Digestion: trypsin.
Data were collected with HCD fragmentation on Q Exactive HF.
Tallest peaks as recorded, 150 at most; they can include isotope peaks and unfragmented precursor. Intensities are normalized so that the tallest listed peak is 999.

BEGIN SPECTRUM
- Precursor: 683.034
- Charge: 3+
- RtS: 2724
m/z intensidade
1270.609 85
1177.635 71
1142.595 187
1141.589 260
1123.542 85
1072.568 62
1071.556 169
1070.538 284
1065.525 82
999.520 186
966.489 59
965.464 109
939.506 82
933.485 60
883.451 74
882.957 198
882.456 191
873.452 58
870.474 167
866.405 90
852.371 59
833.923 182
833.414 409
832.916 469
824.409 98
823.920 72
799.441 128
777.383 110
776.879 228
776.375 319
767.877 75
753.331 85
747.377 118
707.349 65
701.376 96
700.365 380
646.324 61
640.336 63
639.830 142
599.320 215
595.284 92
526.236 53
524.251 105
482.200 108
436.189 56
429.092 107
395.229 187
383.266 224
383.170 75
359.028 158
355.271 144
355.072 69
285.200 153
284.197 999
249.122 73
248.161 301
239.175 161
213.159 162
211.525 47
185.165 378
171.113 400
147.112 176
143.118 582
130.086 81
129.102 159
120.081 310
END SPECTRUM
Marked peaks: 147.112 [y1], 248.161 [y2], 395.229 [y3], 599.320 [y5], 700.365 [y6], 799.441 [y7], 870.474 [y8], 999.520 [y9], 1070.538 [y10], 1141.589 [y11], 639.830 [y12++], 776.375 [y15++], 832.916 [y16++], 882.456 [y17++], 171.113 [b2], 284.197 [b3], 383.266 [b4], 1177.635 [b12], 129.102 [y1-H2O], 130.086 [y1-NH3], 823.920 [y16-H2O++], 824.409 [y16-NH3++], 873.452 [y17-H2O++], 143.118 [a2], 355.271 [a4], 185.165 [internal LV-CO], 213.159 [internal LV], 249.122 [internal FT], 120.081 [imm. F], 285.200 [b3 13C], 640.336 [y12++ 13C], 776.879 [y15++ 13C], 777.383 [y15++ 13C2], 833.414 [y16++ 13C], 833.923 [y16++ 13C2], 882.957 [y17++ 13C], 883.451 [y17++ 13C2], 1142.595 [y11 13C]
Leading candidate: GLLVIGTDHAAEAVTGFFTK
Conf.: secure, 99%
Runners-up: none
Modifications: none
Intensity explained: 78%
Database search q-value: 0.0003
Observed mass: 2046.080 Da